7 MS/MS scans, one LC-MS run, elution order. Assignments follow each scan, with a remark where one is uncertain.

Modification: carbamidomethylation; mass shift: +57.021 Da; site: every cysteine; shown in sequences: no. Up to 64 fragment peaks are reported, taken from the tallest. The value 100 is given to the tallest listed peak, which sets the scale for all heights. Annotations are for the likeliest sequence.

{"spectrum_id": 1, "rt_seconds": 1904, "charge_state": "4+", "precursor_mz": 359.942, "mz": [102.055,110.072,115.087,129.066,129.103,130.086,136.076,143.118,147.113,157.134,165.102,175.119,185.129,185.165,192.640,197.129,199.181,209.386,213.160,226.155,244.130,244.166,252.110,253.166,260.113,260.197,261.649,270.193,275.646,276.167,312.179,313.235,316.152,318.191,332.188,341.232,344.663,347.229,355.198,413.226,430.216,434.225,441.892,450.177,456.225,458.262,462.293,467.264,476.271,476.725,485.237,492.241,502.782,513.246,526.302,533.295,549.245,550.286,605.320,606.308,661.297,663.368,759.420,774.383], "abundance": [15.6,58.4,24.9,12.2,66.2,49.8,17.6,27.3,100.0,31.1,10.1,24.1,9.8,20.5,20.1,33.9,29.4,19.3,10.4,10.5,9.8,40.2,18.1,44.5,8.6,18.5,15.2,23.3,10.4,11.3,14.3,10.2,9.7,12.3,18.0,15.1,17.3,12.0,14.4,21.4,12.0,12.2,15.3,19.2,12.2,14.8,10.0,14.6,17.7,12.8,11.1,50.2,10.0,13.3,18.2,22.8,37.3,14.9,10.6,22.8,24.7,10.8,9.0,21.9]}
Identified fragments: 147.113 y1+, 244.166 y2+, 661.297 y5+, 774.383 y6+, 456.225 y7++, 513.246 y9++, 441.892 y12+++, 270.193 b2+, 341.232 b3+, 663.368 b7+, 332.188 b7++, 129.103 y1-H2O+, 130.086 y1-NH3+, 226.155 y2-H2O+, 355.198 y3-H2O+, 253.166 b2-NH3+, 759.420 b8-NH3+, 313.235 a3+, 252.110 int(GGH), 110.072 immonium H
Putative IDs:
* IRAAGGHLCQQ[Deamidated]PK: 50%
* IRAAGGHLCQ[Deamidated]QPK: 50%
Too few site-determining ions to place the modification firmly.

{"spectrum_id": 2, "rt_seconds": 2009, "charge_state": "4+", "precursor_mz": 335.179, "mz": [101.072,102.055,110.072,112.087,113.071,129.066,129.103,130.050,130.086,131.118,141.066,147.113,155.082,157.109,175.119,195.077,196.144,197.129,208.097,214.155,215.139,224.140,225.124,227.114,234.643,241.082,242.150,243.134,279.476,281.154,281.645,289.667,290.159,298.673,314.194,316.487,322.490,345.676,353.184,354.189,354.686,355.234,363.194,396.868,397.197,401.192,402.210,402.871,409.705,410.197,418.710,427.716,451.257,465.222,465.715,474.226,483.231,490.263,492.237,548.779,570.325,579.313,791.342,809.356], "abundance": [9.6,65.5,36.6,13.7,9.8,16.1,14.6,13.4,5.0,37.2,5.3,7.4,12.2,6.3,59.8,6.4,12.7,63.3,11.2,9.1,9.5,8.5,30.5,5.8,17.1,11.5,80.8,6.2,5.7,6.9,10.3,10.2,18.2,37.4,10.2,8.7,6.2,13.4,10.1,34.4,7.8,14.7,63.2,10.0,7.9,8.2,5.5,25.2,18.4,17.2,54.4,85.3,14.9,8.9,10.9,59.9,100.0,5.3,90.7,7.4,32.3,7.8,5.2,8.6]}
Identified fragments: 175.119 y1+, 234.643 y3++, 298.673 y4++, 363.194 y5++, 427.716 y6++, 492.237 y7++, 548.779 y8++, 242.150 b2+, 355.234 b3+, 157.109 y1-H2O+, 314.194 y2-NH3+, 451.257 y3-NH3+, 579.313 y4-NH3+, 290.159 y4-NH3++, 354.189 y5-H2O++, 418.710 y6-H2O++, 483.231 y7-H2O++, 224.140 b2-H2O+, 225.124 b2-NH3+, 214.155 a2+, 215.139 int(LE-CO), 243.134 int(LE), 101.072 immonium Q, 102.055 immonium E, 110.072 immonium H, 112.087 immonium R-NH3
Putative IDs:
* LQLEEEQHRR: 99%

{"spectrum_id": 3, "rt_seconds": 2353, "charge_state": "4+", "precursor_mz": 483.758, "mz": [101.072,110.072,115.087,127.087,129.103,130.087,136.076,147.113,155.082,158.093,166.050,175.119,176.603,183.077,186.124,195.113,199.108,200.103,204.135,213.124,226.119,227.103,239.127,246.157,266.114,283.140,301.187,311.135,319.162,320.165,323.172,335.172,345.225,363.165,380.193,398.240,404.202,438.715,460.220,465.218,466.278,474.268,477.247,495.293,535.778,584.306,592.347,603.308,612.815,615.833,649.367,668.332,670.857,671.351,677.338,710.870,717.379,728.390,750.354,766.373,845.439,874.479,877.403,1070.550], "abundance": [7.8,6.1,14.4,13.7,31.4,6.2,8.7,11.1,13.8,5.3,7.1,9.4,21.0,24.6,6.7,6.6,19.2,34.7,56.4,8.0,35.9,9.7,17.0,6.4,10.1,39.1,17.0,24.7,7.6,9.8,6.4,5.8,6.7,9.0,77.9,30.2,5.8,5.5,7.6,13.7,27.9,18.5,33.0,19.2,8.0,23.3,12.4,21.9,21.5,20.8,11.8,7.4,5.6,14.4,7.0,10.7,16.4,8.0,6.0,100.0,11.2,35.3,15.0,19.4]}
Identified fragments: 147.113 y1+, 204.135 y2+, 301.187 y3+, 398.240 y4+, 495.293 y5+, 592.347 y6+, 649.367 y7+, 874.479 y9+, 615.833 y13++, 728.390 y15++, 226.119 b2+, 283.140 b3+, 380.193 b4+, 477.247 b5+, 129.103 y1-H2O+, 130.087 y1-NH3+, 186.124 y2-H2O+, 671.351 y14-NH3++, 845.439 y18-NH3++, 266.114 b3-NH3+, 363.165 b4-NH3+, 460.220 b5-NH3+, 127.087 int(GP-CO), 155.082 int(GP), 195.113 int(PP), 323.172 int(PPQ), 101.072 immonium Q
Putative IDs:
* PQGPPPQGGNKPQGPPPPGK: 99%

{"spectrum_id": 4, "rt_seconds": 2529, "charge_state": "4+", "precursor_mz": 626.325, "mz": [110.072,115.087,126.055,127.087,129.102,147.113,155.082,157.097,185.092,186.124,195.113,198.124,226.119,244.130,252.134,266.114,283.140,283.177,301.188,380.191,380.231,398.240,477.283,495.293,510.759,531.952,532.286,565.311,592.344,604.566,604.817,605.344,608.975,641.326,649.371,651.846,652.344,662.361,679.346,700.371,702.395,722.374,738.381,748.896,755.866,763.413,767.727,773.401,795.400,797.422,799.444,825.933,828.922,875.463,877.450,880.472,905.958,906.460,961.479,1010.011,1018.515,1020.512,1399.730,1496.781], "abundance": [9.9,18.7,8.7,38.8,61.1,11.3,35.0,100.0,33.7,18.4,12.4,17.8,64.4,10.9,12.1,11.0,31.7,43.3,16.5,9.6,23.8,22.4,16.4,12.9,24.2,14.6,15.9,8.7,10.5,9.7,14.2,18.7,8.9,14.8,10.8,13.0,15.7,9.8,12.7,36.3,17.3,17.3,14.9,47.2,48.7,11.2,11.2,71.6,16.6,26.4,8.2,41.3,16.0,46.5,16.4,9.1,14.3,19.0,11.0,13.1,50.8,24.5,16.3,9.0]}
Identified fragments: 147.113 y1+, 301.188 y3+, 398.240 y4+, 495.293 y5+, 592.344 y6+, 649.371 y7+, 875.463 y9+, 828.922 y16++, 877.450 y17++, 905.958 y18++, 1018.515 y20++, 679.346 y20+++, 773.401 y23+++, 604.566 y24++++, 185.092 b2+, 129.102 y1-H2O+, 186.124 y2-H2O+, 283.177 y3-H2O+, 380.231 y4-H2O+, 961.479 y19-NH3++, 1010.011 y20-NH3++, 157.097 a2+, 252.134 int(PPG), 283.140 int(PQG), 380.191 int(PQGP), 477.283 int(PPGKP), 565.311 int(PGKPQG), 605.344 int(PPGKPQ), 604.817 y24++++ iso1, 906.460 y18++ iso1
Putative IDs:
* SPPGKPQGPPQQEGNKPQ[Deamidated]GPPPPGK: 95%

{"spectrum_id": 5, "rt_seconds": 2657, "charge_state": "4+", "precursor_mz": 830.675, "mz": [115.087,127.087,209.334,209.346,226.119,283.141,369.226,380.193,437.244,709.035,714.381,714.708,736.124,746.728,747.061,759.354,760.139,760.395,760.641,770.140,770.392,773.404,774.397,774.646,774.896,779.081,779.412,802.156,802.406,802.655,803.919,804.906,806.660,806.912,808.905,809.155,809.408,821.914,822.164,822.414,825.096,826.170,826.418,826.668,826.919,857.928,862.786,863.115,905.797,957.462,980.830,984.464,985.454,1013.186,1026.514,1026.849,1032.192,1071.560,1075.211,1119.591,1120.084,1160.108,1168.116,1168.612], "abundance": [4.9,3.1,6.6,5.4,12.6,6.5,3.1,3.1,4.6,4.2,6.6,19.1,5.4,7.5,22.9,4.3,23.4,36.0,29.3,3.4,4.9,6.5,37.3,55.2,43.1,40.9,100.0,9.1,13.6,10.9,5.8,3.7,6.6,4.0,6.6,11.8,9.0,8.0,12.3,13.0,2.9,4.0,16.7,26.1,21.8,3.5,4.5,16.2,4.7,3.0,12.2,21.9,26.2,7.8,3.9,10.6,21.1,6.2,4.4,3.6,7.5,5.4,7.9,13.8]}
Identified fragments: 369.226 y3+, 437.244 y8++, 803.919 y15++, 1071.560 y20++, 714.708 y20+++, 1120.084 y21++, 747.061 y21+++, 1168.612 y22++, 779.412 y22+++, 825.096 y23+++, 863.115 y25+++, 905.797 y26+++, 980.830 y28+++, 1013.186 y29+++, 760.139 y29++++, 1032.192 y30+++, 774.397 y30++++, 226.119 b2+, 283.141 b3+, 380.193 b4+, 984.464 b10+, 1160.108 y22-NH3++, 826.170 p-H2O++++, 826.418 p-NH3++++, 760.395 y29++++ iso1, 760.641 y29++++ iso2, 774.646 y30++++ iso1, 774.896 y30++++ iso2, 826.668 p-NH3++++ iso1, 826.919 p-NH3++++ iso2
Putative IDs:
* PQGPPQQGGHPPPPQGRPQGPPQQ[Deamidated]GGHPRPPR: 30%
* PQGPPQQGGHPPPPQGRPQ[Deamidated]GPPQQGGHPRPPR: 25%
* PQGPPQQGGHPPPPQGRPQGPPQ[Deamidated]QGGHPRPPR: 25%
* PQGPPQQGGHPPPPQ[Deamidated]GRPQGPPQQGGHPRPPR: 10%
Too few site-determining ions to place the modification firmly.

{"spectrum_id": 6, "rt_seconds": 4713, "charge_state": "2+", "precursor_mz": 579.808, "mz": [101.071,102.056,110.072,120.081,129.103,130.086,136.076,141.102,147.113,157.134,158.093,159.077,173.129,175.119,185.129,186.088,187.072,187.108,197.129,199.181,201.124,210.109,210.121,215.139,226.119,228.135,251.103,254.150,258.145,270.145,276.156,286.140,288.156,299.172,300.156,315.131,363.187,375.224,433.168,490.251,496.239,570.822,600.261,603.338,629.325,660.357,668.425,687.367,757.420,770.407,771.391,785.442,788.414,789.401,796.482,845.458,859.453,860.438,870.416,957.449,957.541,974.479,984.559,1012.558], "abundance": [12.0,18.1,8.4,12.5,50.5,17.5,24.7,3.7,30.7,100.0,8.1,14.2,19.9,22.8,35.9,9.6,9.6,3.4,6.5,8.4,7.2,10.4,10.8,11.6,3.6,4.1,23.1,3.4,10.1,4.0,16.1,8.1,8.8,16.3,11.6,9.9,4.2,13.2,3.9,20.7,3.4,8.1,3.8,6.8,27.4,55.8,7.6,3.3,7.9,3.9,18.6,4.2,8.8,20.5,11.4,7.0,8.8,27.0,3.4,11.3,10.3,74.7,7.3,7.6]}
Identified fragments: 147.113 y1+, 276.156 y2+, 375.224 y3+, 490.251 y4+, 603.338 y5+, 660.357 y6+, 788.414 y7+, 859.453 y8+, 974.479 y9+, 185.129 b2+, 300.156 b3+, 129.103 y1-H2O+, 130.086 y1-NH3+, 258.145 y2-H2O+, 770.407 y7-H2O+, 771.391 y7-NH3+, 957.449 y9-NH3+, 157.134 a2+, 158.093 int(QG-CO), 159.077 int(N[Deamidated]A-CO), 186.088 int(QG), 187.072 int(N[Deamidated]A), 286.140 int(GLD), 299.172 int(QGL), 315.131 int(N[Deamidated]AQ), 101.071 immonium Q, 102.056 immonium E
Putative IDs:
* ALN[Deamidated]AQGLDVEK: 65%
* ALNAQ[Deamidated]GLDVEK: 35%
Too few site-determining ions to place the modification firmly.

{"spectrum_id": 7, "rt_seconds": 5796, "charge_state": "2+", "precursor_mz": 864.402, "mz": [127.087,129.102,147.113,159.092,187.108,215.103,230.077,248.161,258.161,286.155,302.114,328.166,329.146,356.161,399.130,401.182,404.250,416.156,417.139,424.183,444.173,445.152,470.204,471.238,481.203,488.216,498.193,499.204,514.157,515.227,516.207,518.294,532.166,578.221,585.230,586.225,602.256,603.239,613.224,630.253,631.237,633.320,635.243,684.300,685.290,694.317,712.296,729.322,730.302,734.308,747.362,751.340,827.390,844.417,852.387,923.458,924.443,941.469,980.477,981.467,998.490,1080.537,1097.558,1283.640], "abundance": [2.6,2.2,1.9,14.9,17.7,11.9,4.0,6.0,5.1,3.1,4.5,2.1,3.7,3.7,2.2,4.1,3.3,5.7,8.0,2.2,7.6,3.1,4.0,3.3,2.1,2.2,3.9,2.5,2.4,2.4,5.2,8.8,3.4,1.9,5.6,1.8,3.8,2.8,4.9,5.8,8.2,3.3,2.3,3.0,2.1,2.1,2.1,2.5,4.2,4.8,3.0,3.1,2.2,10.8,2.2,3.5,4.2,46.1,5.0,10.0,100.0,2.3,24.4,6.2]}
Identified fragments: 147.113 y1+, 248.161 y2+, 404.250 y4+, 518.294 y5+, 633.320 y6+, 747.362 y7+, 844.417 y8+, 941.469 y9+, 471.238 y9++, 998.490 y10+, 1097.558 y11+, 1283.640 y12+, 215.103 b2+, 329.146 b3+, 444.173 b4+, 630.253 b5+, 729.322 b6+, 129.102 y1-H2O+, 827.390 y8-NH3+, 923.458 y9-H2O+, 924.443 y9-NH3+, 980.477 y10-H2O+, 981.467 y10-NH3+, 1080.537 y11-NH3+, 613.224 b5-NH3+, 712.296 b6-NH3+, 187.108 a2+, 602.256 a5+, 230.077 int(ND), 258.161 int(WV-CO), 286.155 int(WV), 302.114 int(DW), 401.182 int(DWV), 416.156 int(NDW), 424.183 int(PPND), 498.193 int(PNDNG), 515.227 int(VNDW), 159.092 immonium W
Putative IDs:
* DVNDWVGPPNDNGVTK selected as M+1: 50%
* DVN[Deamidated]DWVGPPNDNGVTK: 40%
Deamidation and a 13C precursor both add about 1 Da.

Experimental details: The sample was sourced from Homo sapiens. The sample: material: stimulated saliva; extract: LysC and trypsin digest; method: nano-LC C18 reversed phase, Q Exactive HF, top12 DDA HCD. Digestion: trypsin. How were the ions fragmented? By HCD.